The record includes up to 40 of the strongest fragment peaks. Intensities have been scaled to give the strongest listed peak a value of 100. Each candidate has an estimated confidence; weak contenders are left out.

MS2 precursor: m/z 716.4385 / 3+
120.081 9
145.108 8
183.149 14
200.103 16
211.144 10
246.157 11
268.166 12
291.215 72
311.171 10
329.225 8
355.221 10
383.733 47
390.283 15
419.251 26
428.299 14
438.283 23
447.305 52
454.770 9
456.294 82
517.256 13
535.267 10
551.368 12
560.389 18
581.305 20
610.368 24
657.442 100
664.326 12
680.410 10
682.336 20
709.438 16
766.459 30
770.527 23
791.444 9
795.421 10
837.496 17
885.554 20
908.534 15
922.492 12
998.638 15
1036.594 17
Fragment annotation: 291.215 (y1 +K(+144.10)) | 390.283 (y2 +V) | 447.305 (y3 +G) | 560.389 (y4 +L) | 657.442 (y5 +P) | 329.225 (y5++) | 770.527 (y6 +L) | 885.554 (y7 +D) | 998.638 (y8 +L) | 246.157 (b1 +(+144.10)-T) | 456.294 (b3 +PI) | 610.368 (b5 +PG) | 709.438 (b6 +V) | 766.459 (b7 +G) | 837.496 (b8 +A) | 908.534 (b9 +A) | 1036.594 (b10 +Q) | 438.283 (b3-H2O) | 428.299 (a3) | 183.149 (int. PI-CO) | 200.103 (int. AQ) | 211.144 (int. PI) | 268.166 (int. IPG) | 311.171 (int. PGVG) | 145.108 (whole tag)
Ranked matches:
* (+144.10)-TPIPGVGAAQLLDLPLGVK(+144.10): confident, 99%
Modifications: an iTRAQ 4-plex tag on the N-terminus and an iTRAQ 4-plex tag on K19 | Explained intensity: 74% | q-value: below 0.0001 | Protein match: Fibrous sheath-interacting protein 2 (Fsip2, A2ARZ3) | Residues: 38-56 | Protein's organism: Mus musculus | Stretches of unproven order: P2-I3, P4-G5

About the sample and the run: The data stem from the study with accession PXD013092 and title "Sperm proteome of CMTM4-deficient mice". Origin (species): Mus musculus. Digestion was done with trypsin. The peptides were measured on Q Exactive.